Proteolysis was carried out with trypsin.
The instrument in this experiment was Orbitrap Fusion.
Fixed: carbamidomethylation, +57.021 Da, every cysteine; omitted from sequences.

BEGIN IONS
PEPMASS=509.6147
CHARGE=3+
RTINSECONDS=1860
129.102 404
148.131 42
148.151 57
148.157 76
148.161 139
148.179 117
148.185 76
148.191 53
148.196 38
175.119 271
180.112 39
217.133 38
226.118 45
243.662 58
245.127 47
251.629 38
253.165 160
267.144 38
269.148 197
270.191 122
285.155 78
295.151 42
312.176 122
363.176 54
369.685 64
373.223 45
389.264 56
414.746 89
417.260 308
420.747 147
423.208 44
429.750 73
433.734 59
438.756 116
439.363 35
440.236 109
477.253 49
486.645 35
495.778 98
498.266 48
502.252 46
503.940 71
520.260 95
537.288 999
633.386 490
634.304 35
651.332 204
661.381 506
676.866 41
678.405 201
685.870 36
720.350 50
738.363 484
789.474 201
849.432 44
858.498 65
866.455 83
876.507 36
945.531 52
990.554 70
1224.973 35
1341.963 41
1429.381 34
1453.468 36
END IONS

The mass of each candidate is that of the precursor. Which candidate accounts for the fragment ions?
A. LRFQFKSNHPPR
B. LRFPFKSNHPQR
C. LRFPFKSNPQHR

LRFPFKSNPQHR, choice C. b and y ions matched to peaks: 4 for A, 17 for B and 19 for C.

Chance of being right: 0.99
Annotation: y1 at 175.119 | int(FP-CO) at 217.133 | int(PQ) at 226.118 | int(FP) at 245.127 | b2-NH3 at 253.165 | y4^2+ at 269.148 | b2 at 270.191 | y2-NH3 at 295.151 | y2 at 312.176 | int(PQH) at 363.176 | y6^2+ at 369.685 | int(PFK) at 373.223 | a3 at 389.264 | b3 at 417.260 | y3-NH3 at 423.208 | b7-H2O^2+ at 429.750 | y7^2+ at 433.734 | b7^2+ at 438.756 | y3 at 440.236 | b8^2+ at 495.778 | y8-H2O^2+ at 498.266 | precursor-NH3^3+ at 503.940 | y4-NH3 at 520.260 | y4 at 537.288 | a5 at 633.386 | y5-NH3 at 634.304 | y5 at 651.332 | b5 at 661.381 | b11^2+ at 676.866 | y6-H2O at 720.350 | y6 at 738.363 | b6 at 789.474 | y7-NH3 at 849.432 | b7-H2O at 858.498 | y7 at 866.455 | b7 at 876.507 | b8 at 990.554